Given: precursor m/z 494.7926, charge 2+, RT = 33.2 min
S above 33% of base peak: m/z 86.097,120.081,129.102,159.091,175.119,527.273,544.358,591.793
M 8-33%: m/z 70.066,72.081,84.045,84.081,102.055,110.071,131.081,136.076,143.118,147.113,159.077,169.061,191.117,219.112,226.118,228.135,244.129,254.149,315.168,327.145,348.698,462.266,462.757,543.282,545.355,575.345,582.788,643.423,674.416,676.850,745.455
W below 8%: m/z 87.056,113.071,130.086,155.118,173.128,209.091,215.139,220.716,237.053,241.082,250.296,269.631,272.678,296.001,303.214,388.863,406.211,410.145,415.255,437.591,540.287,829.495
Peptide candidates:
1. DKAVLSSLR | 99%
Modifications: none | Elemental formula: C42H77N13O14 | Mass error: -0.7 ppm | Explained intensity: 29% | Bond coverage: 5 of 8 | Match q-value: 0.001 | Taxon: Mus musculus
Labelled peaks:
immonium V: 72.081
immonium K-NH3: 84.081
immonium L/I: 86.097
y1: 175.119
b2-H2O: 226.118
b2: 244.129
b3: 315.168
y4: 462.266
y5: 575.345
y6: 674.416
y7: 745.455

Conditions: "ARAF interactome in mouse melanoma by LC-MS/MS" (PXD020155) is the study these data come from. The sample was sourced from Mus musculus. Recorded for this sample: strain: NRAS-mutated mouse melanoma cells; material: cultured melanoma cells; medium: HAM F-12 with 10% fetal bovine serum; extract: anti-ARAF immunoprecipitation, on-bead tryptic digest. Digestion: trypsin. Mass spectrometer Q Exactive HF-X, fragmentation HCD.